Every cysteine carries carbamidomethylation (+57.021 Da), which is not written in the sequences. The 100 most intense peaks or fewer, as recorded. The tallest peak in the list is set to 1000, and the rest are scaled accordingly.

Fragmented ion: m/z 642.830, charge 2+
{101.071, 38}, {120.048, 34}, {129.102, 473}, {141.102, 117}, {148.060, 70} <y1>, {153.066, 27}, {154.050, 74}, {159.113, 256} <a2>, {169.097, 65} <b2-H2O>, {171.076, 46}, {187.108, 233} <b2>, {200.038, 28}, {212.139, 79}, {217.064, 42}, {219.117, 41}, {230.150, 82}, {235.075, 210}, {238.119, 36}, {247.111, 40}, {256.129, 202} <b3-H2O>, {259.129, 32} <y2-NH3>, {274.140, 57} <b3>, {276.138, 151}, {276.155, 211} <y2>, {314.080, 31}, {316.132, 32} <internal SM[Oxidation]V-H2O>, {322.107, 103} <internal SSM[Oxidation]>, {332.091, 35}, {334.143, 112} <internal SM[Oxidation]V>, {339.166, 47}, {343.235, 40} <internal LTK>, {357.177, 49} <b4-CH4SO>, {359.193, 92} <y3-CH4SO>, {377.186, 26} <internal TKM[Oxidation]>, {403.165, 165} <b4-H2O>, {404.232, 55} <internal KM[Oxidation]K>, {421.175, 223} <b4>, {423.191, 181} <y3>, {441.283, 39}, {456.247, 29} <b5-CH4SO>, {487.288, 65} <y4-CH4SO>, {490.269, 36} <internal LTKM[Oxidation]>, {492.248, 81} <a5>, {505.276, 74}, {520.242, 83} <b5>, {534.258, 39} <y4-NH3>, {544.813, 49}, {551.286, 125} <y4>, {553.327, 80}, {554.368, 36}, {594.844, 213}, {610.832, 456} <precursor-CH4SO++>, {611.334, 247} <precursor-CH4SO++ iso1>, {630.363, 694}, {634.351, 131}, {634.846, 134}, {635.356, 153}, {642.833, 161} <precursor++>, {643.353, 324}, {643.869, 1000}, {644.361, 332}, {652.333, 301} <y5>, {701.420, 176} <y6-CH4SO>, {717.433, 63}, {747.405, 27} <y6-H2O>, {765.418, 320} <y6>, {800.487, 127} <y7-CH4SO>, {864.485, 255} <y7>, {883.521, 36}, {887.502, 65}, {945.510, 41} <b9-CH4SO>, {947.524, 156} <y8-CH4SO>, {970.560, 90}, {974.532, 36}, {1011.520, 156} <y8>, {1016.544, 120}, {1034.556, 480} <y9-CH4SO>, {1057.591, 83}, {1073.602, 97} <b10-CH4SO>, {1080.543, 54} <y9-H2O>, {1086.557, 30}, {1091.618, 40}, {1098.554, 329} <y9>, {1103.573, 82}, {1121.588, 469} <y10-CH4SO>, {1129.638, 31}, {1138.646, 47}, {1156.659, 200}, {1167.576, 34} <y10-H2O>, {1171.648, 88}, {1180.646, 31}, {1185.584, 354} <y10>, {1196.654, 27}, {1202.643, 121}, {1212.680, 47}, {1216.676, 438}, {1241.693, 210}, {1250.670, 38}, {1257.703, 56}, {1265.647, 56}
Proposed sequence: VSSM[Oxidation]VLTKM[Oxidation]KE [99%]
Mods: oxidation on M4 and oxidation on M9
Molecular formula: C53H97N13O19S2
Calculated mass: 1283.6465 Da
Backbone bonds with an ion: 10 of 10
Protein: Heat shock cognate 71 kDa protein (HSPA8, P11142)
Position in protein: 119-129
Neutral mass: 1283.645 Da

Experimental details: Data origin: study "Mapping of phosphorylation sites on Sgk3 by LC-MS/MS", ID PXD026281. Source species: Homo sapiens. Recorded for this sample: strain: HEK 293T cells (expression host); material: purified recombinant Sgk3 protein; extract: GluC digest. Peptides were generated by digestion with Glu-C. Recorded on Q Exactive. Fragment m/z values are singly charged equivalents where a charge could be assigned, and as recorded otherwise.